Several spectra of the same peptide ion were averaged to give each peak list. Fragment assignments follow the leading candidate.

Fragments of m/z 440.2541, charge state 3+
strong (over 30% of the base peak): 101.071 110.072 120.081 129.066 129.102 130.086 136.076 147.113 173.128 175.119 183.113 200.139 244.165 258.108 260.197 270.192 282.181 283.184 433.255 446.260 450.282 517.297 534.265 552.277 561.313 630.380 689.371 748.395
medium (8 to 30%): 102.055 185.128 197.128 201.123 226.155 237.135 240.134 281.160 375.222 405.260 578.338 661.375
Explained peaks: {"147.113": "y1 +K", "260.197": "y2 +L", "375.222": "y3 +D", "446.260": "y4 +A", "517.297": "y5 +A", "630.380": "y6 +L", "270.192": "b2 +RL", "433.255": "b3 +Y", "561.313": "b4 +Q", "281.160": "b4++", "689.371": "b5 +Q", "129.102": "y1-H2O", "130.086": "y1-NH3", "405.260": "a3", "661.375": "a5", "185.128": "int LA", "258.108": "int AAD", "101.071": "immonium Q", "136.076": "immonium Y"}
Best hit: RLYQQLAADLK
Estimated confidence: 99%
Lower-ranked matches: none
Mods: none; Theoretical neutral mass: 1317.7405 Da; Backbone bonds with an ion: 9 of 10; Source protein: Exu regulon transcriptional regulator (exuR, P0ACL2); Taxon: Escherichia coli

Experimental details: The sample was taken from Escherichia coli. Fragmentation method: HCD.